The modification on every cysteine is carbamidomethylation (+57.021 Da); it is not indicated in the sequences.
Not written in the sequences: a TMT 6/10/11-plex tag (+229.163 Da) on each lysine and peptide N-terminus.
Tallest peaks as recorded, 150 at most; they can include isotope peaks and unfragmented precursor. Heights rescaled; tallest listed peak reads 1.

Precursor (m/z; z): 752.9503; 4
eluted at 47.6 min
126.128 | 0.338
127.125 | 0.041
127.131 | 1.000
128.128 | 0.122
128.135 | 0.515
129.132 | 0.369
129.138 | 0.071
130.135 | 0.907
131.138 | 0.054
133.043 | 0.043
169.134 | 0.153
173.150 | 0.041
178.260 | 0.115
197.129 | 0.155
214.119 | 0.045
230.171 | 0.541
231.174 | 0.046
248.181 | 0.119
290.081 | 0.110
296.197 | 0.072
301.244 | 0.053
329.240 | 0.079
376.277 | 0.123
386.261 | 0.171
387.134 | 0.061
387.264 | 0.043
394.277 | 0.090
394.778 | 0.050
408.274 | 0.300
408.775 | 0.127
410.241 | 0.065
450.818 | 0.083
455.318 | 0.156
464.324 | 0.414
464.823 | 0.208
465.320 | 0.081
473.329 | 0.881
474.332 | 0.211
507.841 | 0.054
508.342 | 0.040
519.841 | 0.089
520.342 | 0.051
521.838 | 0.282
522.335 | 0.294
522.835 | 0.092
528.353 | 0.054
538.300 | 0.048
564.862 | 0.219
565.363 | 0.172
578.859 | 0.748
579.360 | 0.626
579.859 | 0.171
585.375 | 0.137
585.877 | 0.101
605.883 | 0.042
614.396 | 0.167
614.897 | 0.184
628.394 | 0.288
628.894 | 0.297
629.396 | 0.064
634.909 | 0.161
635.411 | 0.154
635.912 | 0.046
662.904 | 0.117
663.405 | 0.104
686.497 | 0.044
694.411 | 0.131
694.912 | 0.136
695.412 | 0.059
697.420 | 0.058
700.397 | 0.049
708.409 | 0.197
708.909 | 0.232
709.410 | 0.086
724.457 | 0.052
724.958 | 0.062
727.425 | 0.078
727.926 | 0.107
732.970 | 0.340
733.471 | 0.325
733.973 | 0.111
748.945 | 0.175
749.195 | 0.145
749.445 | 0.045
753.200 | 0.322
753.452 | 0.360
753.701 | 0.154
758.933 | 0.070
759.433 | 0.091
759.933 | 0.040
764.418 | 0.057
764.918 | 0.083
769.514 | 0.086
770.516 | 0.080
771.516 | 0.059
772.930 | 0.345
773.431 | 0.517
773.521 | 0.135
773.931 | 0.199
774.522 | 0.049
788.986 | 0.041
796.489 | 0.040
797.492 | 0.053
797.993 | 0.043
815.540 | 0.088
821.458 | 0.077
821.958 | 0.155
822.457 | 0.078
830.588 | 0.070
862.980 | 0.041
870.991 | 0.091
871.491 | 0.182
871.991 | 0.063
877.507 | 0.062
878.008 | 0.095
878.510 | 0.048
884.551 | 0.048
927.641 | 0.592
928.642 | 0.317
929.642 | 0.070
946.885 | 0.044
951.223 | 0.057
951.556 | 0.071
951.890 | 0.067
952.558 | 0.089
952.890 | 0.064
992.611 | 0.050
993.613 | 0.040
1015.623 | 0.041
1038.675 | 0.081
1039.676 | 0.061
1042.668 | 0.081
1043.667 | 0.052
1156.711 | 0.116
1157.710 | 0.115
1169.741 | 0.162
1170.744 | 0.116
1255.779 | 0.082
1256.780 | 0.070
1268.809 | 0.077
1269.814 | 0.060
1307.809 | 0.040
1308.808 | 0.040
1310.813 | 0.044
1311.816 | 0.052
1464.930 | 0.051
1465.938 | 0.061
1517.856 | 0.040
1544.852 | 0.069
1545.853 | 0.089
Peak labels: y1 (376.28) | y2 (473.33) | y3 (830.59) | y4 (927.64) | y4^2 (464.32) | y5^2 (528.35) | y6 (1169.74) | y6^2 (585.38) | y7 (1268.81) | y7^2 (634.91) | y9 (1464.93) | y9^2 (732.97) | y10^2 (797.49) | y11^2 (877.51) | b1 (329.24) | b2 (686.50) | b3 (815.54) | b3^2 (408.27) | b5 (1042.67) | b5^2 (521.84) | b6 (1156.71) | b6^2 (578.86) | b7 (1255.78) | b7^2 (628.39) | b8^2 (708.41) | b9 (1544.85) | b9^2 (772.93) | b10^2 (821.46) | b11^2 (870.99) | y2-H2O (455.32) | y5-NH3 (1038.68) | y5-NH3^2 (519.84) | y9-NH3^2 (724.46) | b9-NH3^2 (764.42) | a1 (301.24) | internal-PV-CO (169.13) | internal-PV (197.13) | internal-NV (214.12) | internal-CE (290.08) | internal-PVV (296.20) | internal-CEP (387.13) | internal-PVVN (410.24) | internal-PVVNQ (538.30) | internal-NQPK (697.42) | imm C(cam) (133.04) | intact tag (230.17) | reporter ion (126.13) | reporter ion (127.13) | reporter ion (127.13) | reporter ion (128.13) | reporter ion (128.14) | reporter ion (129.13) | reporter ion (129.14) | reporter ion (130.14) | reporter ion (131.14) | intact tag isotope (231.17) | b3^2 isotope (408.78) | y4^2 isotope (464.82) | y2 isotope (474.33) | y5-NH3^2 isotope (520.34) | b5^2 isotope (522.34) | b5^2 2nd isotope (522.84) | b6^2 isotope (579.36) | b6^2 2nd isotope (579.86) | y6^2 isotope (585.88) | b7^2 isotope (628.89) | b7^2 2nd isotope (629.40) | y7^2 isotope (635.41) | y7^2 2nd isotope (635.91) | b8^2 isotope (708.91) | b8^2 2nd isotope (709.41) | y9-NH3^2 isotope (724.96) | y9^2 isotope (733.47) | y9^2 2nd isotope (733.97) | b9-NH3^2 isotope (764.92) | b9^2 isotope (773.43) | b9^2 2nd isotope (773.93) | y10^2 isotope (797.99) | b11^2 isotope (871.49) | b11^2 2nd isotope (871.99) | y11^2 isotope (878.01) | y11^2 2nd isotope (878.51) | y4 isotope (928.64) | y4 2nd isotope (929.64) | y5-NH3 isotope (1039.68) | b5 isotope (1043.67) | b6 isotope (1157.71) | y6 isotope (1170.74) | b7 isotope (1256.78) | y7 isotope (1269.81) | y9 isotope (1465.94) | b9 isotope (1545.85)
First choice: VKELNNVCEPVVNQPKPK
Certainty: high
Mods: only the fixed ones; Error: +1.9 ppm; Order not fixed by the main ion series: L4-N5

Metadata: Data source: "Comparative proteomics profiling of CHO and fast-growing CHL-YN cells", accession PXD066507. Origin (species): Cricetulus griseus. Conditions of this sample: tmt channels: CHO-K1-IgG cells, CHL-YN-IgG cells, lung tissue (triplicates); fraction: 24. Digestion: trypsin. Spectra were recorded on Orbitrap Fusion Lumos using HCD fragmentation.